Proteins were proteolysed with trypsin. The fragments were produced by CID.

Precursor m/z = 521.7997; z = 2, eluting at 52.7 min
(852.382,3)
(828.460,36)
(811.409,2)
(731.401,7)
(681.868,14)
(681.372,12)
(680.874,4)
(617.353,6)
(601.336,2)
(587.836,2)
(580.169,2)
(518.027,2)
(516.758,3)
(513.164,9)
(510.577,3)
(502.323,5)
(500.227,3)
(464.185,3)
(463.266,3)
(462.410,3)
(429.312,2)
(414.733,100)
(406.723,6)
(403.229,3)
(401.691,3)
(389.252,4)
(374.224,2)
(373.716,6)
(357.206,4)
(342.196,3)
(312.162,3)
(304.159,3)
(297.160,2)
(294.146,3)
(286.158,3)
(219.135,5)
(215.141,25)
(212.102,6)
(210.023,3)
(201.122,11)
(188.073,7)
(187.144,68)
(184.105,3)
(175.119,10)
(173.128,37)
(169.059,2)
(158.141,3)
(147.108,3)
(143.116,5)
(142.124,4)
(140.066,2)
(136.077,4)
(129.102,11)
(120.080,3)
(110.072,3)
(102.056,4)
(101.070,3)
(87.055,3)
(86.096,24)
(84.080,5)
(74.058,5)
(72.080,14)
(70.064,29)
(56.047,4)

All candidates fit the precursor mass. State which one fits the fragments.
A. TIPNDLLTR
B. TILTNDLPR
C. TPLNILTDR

The answer is A. The counts of b and y ions that match are 6 for A, 4 for B and 3 for C.

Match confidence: 95%
Labelled peaks:
414.73 y7++
187.14 a2
828.46 y7
70.06 immonium P
215.14 b2
86.10 immonium L/I
175.12 y1
731.40 y6
212.10 int PN
389.25 y3
357.21 y6-H2O++
87.06 immonium N